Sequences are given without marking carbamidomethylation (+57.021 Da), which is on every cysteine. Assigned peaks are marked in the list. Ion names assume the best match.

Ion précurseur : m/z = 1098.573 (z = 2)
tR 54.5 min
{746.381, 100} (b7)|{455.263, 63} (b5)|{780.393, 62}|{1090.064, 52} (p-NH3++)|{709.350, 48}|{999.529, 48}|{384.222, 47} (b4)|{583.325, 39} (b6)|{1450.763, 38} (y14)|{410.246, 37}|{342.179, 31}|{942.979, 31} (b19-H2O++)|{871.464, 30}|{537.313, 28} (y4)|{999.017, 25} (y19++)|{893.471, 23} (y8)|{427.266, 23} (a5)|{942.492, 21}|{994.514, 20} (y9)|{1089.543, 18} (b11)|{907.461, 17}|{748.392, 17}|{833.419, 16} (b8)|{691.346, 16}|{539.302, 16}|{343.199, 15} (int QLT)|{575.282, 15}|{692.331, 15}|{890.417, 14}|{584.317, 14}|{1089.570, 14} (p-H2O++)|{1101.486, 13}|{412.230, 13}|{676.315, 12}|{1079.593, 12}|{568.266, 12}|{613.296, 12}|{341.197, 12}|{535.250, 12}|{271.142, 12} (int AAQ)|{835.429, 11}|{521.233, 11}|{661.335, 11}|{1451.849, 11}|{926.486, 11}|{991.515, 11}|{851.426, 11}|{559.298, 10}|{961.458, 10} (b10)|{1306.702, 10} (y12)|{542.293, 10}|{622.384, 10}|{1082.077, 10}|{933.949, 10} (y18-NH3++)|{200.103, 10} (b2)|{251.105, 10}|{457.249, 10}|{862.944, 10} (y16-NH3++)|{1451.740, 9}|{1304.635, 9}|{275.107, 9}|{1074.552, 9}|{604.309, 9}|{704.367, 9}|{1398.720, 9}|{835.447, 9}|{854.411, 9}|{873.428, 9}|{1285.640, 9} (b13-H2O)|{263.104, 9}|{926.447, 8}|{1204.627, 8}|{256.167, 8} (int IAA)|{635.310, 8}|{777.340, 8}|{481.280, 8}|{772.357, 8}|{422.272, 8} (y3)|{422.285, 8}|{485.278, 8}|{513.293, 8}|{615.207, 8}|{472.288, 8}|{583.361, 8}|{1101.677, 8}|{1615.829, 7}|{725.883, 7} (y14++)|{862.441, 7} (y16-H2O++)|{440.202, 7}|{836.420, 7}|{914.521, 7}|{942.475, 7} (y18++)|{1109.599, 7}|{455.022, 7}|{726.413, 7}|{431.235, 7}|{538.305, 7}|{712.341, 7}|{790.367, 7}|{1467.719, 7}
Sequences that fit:
* AQIAAQYSGAQLTVAGEDKFK: very high
Modified residues: none
Formula: C97H154N26O32
Monoisotopic mass: 2195.1222 Da
Backbone bonds with an ion: 14 of 20
Measured neutral mass: 2195.131 Da
Stretches of unproven order: A1-Q2, V14-E17, K19-K21

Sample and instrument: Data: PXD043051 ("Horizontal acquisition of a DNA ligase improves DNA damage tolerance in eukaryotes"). organism=Adineta vaga. Proteins were digested with trypsin. Instrument used: timsTOF Pro.